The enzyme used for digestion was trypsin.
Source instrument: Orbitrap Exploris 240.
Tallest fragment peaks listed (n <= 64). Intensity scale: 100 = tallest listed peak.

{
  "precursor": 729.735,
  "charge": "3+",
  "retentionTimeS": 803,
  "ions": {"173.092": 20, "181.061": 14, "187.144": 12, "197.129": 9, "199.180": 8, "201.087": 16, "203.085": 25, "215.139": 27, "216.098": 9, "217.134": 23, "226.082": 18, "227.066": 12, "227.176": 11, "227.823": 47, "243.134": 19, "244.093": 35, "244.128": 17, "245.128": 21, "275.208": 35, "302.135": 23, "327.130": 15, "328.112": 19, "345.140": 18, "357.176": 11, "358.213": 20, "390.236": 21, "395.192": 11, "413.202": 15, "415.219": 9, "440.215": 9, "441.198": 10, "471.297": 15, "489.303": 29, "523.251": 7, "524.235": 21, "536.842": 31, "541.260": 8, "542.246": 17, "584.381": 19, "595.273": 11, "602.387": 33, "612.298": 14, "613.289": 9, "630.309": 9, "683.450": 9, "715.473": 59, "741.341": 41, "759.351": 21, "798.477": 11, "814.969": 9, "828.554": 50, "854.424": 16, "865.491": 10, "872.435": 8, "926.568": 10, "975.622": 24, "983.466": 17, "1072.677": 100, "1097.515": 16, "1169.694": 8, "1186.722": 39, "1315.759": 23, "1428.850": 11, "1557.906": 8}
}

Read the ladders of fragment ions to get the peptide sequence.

The precursor at m/z 729.735 with charge 3+ has a neutral mass of 2186.183 Da.

y ladder, read from the C-terminal end, beginning with water plus a proton (19.018):
y2 275.208: +256.190 = a mass that would fit K + K
y3 390.236: +115.028 = D
y4 489.303: +99.067 = V
y5 602.387: +113.084 = L/I
y6 715.473: +113.086 = L/I
y7 828.554: +113.081 = L/I
y8 975.622: +147.068 = F
y9 1072.677: +97.055 = P
y10 1186.722: +114.045 = N
y11 1315.759: +129.037 = E
y12 1428.850: +113.091 = L/I
From the final y ion to the whole peptide (MH+): 758.34 = a stretch of undetermined residues

The b series goes from the N-terminus, and its starting value is a proton (1.007):
b2 244.093: +243.086 = a mass that would fit D + Q, or E + N, or G + W
b3 345.140: +101.047 = T
b(n) 630.309: +285.169 = a stretch of undetermined residues
b(n) 759.351: +129.042 = E
b(n) 872.435: +113.084 = L/I

So far the sequence reads <243.086>T<285.169>ELENPFLLLVD<256.190>, with masses in place of the unread parts. Any L could be I.

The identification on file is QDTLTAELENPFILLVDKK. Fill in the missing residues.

Gap 243.086 -> QD (243.086)
Gap 285.169 -> LTA (285.169)
Gap 256.190 -> KK (256.190)
Peptide mass: 2186.183 Da (calculated).

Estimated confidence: 0.99
Matched peaks: 1072.68 y9+, 715.47 y6+, 828.55 y7+, 741.34 b7-H2O+, 1186.72 y10+, 244.09 b2+, 275.21 y2+, 602.39 y5+, 536.84 y9++, 489.30 y4+, 215.14 internal TL, 975.62 y8+, 1315.76 y11+, 302.14 internal TAE, 217.13 internal PF-CO, 759.35 b7+, 390.24 y3+, 245.13 internal PF, 173.09 internal TA, 358.21 internal PFI, 584.38 y5-H2O+, 243.13 internal EL, 328.11 b3-NH3+, 345.14 b3+, 226.08 b2-H2O+, 244.13 internal DK, 983.47 b9-H2O+, 542.25 b5-NH3+, 854.42 b8-H2O+, 1097.52 b10-H2O+, 201.09 internal AE, 471.30 y4-H2O+, 327.13 b3-H2O+, 612.30 b6-H2O+, 187.14 internal TL-CO, 227.07 b2-NH3+, 1428.85 y12+, 357.18 internal LEN, 227.18 internal IL, 441.20 b4-NH3+, 865.49 y15++, 814.97 y14++, 613.29 b6-NH3+, 216.10 a2+, 630.31 b6+, 415.22 internal LTAE, 197.13 internal TL-H2O, 683.45 internal PFILLV, 440.22 b4-H2O+, 541.26 b5-H2O+, 1169.69 y10-NH3+, 199.18 internal IL-CO, 872.44 b8+